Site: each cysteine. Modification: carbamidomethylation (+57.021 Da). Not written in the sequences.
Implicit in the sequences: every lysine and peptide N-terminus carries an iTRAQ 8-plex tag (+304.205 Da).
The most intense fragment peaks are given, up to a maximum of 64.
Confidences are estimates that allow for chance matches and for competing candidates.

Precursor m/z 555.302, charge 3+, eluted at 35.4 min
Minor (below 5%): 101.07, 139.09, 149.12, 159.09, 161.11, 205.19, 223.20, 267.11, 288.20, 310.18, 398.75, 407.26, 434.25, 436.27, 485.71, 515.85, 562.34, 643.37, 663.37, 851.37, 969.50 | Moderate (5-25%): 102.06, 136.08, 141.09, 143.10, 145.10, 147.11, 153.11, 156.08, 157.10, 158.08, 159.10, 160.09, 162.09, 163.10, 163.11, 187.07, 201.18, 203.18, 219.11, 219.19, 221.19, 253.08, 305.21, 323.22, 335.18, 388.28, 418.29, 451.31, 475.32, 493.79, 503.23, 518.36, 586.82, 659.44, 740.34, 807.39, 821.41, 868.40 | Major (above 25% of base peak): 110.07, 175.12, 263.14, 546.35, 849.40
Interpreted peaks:
175.12 y1
740.34 y6
868.40 y7
503.23 y8++
418.29 b1
475.32 b2
546.35 b3
659.44 b4
398.75 b5++
851.37 y7-NH3
518.36 a3
101.07 imm. Q
110.07 imm. H
136.08 imm. Y
Candidates:
- LGAIHQGYMVDR: 0.99
Modifications: only the fixed ones
Calculated mass: 1662.8819 Da
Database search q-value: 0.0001
Order taken from the database: G7-D11

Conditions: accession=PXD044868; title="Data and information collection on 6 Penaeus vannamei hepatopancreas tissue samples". The origin of the sample is Penaeus vannamei. Sample details: material: hepatopancreas; treatment: white spot syndrome virus infection; time: 12 h post infection. Proteins were digested with trypsin. These spectra were measured on Q Exactive HF.